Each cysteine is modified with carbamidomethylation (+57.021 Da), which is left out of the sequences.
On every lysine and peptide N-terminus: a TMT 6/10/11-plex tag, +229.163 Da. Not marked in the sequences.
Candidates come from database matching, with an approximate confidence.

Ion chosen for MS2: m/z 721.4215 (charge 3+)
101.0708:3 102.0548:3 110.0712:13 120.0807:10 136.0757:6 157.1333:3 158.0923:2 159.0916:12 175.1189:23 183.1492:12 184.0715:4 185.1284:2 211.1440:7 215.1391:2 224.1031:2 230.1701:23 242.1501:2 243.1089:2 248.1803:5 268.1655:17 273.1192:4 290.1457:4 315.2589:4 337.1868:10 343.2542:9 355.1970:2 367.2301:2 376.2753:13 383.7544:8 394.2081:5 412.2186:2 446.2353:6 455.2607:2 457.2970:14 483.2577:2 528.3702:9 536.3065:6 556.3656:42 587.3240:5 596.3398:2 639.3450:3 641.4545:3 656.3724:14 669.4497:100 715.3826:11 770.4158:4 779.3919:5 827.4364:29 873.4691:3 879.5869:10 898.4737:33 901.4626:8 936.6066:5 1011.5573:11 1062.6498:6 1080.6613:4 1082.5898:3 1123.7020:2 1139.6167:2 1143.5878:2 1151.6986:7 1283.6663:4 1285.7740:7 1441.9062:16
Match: INVLPLGSGAIAGNPLGVDR
Match confidence: high, 99%
Competing matches: none
Modified residues: only the fixed ones | Elemental formula: C93[13C]4H165N26[15N]O28 | Error: +0.2 ppm | Matched intensity: 72% | Bond coverage: 16 of 19 | Precursor neutral mass: 2161.243 Da | Stretches of unproven order: P5-L6, P15-L16, G17-V18
Ions assigned: b4 (669.4497); b3 (556.3656); y9 (898.4737); y8 (827.4364); y1 (175.1189); cleaved tag (230.1701); int(PLG) (268.1655); y6 (656.3724); b2 (457.2970); int(LP-CO) (183.1492); y10 (1011.5573); b6 (879.5869); b1 (343.2542); a3 (528.3702); b10 (1151.6986); int(LP) (211.1440); y4 (446.2353); b9-H2O (1062.6498); b7 (936.6066); y2-NH3 (273.1192); y7 (770.4158); b9 (1080.6613); y14 (1283.6663); a1 (315.2589); y2 (290.1457); y6-NH3 (639.3450); int(AI-CO) (157.1333); a4 (641.4545); y11 (1082.5898); y12 (1139.6167); a10 (1123.7020); int(AI) (185.1284); y1-NH3 (158.0923); int(AGN) (243.1089); int(PLGSG) (412.2186); int(PLGSGA) (483.2577); int(GAI) (242.1501); int(PLGS) (355.1970)

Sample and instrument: In terms of species, the sample is from Homo sapiens. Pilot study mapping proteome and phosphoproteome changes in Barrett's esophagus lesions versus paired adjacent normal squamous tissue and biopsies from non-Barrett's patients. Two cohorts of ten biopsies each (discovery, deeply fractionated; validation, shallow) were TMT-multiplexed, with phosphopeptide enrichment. Digestion protease: trypsin. Spectra from Q Exactive HF-X. Note that fragments of known charge are reported as if singly charged.